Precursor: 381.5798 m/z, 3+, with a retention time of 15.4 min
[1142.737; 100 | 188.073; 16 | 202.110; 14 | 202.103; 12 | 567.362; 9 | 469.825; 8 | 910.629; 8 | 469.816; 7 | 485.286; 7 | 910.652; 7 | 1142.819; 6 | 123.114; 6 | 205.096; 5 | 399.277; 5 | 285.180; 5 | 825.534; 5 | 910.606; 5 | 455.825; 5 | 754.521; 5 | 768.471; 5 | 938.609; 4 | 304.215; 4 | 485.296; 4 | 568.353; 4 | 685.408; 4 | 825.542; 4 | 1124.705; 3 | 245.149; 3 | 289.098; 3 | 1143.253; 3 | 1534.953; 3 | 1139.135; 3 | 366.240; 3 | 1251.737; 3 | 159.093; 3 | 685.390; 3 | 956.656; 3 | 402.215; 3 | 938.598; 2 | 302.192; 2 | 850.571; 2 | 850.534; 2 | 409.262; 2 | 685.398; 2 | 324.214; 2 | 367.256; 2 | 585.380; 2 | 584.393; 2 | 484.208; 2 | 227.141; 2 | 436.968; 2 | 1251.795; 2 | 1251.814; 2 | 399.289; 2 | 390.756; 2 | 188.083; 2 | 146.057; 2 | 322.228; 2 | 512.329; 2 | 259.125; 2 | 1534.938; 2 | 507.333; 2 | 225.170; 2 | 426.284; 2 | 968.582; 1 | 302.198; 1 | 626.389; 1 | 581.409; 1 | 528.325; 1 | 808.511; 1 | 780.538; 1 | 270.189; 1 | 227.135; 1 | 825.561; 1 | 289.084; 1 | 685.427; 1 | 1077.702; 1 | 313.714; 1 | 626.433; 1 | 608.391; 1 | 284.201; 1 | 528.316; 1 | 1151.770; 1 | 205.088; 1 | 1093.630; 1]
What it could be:
#1 RLRLSKALW, 90%
Mods: none
Formula: C53H91N17O11
Share of listed intensity explained: 14%
Backbone bonds with an ion: 6 of 8
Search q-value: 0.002
Species: Homo sapiens
Precursor neutral mass: 1141.718 Da
Order taken from the database: R1-L2, L4-S5
Annotated peaks: 159.093 imm W; 205.096 y1; 270.189 b2; 313.714 b5(2+); 409.262 b3-NH3; 426.284 b3; 469.816 b8(2+); 485.296 y8-NH3(2+); 608.391 b5-H2O; 626.389 b5; 754.521 b6; 808.511 b7-NH3; 825.542 b7; 910.629 a8; 938.609 b8; 968.582 y8-H2O

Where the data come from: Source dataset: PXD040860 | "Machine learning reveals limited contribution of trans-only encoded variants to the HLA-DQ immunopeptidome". The sample derives from Homo sapiens. HLA-DQ affinity purification with SPVL3 antibody from cell pellets, acid elution, offline C18 RP-HPLC fractionation at pH 2 (2-min fractions), with iRT peptides added; nanoLC C18 gradient, TripleTOF 5600, positive mode IDA with CID. The sample: run type: fraction series; strain: IHW09063; material: HLA-homozygous B lymphoblastoid cells; medium: RPMI with 15% fetal bovine serum and sodium pyruvate; extract: HLA-DQ-bound peptides (SPVL3 antibody affinity eluate); fraction: RP-HPLC fraction 22. Data were acquired on peptides that had not been treated with a protease. The data come from TripleTOF 5600.